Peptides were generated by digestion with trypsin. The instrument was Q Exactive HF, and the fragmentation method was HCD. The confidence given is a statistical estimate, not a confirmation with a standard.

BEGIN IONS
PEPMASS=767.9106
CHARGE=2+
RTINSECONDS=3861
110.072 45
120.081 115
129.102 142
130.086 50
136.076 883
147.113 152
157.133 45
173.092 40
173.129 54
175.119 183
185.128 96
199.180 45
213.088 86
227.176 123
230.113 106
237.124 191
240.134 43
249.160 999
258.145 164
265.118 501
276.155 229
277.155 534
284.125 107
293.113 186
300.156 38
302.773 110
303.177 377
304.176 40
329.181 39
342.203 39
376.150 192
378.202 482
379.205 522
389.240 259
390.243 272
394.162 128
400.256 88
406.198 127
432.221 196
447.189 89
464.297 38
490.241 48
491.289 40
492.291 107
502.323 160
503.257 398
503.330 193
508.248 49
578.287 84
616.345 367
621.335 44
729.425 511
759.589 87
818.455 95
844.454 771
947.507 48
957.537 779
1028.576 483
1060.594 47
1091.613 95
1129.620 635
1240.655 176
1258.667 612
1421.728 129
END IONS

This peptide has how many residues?
Number of residues: 13.

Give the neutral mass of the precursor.
Subtract 1.00728 from the m/z and multiply the result by 2: 1533.807 Da.

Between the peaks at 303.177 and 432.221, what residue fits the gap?
Measured gap 129.044 versus residue mass 129.043: a match to glutamate (E).

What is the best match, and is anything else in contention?
IYETALDLLAEQR (0.99)

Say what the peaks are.
y1	175.119
y2	303.177
y3	432.221
y4	503.257
y5	616.345
y6	729.425
y7	844.454
y8	957.537
y9	1028.576
y10	1129.620
y11	1258.667
y12	1421.728
b2	277.155
b3	406.198
b5	578.287
y11-18	1240.655
a2	249.160
a3	378.202
int AL-28	157.133
int TA	173.092
int AL	185.128
int LL-28	199.180
int LL	227.176
int YE-28	265.118
int YE	293.113
int ALD	300.156
int LDL	342.203
int YET-18	376.150
int YET	394.162
imm(Y)	136.076

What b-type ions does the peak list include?
b2, b3 and b5.

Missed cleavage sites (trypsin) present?
No missed sites.

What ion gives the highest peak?
m/z 249.160 is a2: the first 2 residues (IY), charge 1+, minus CO.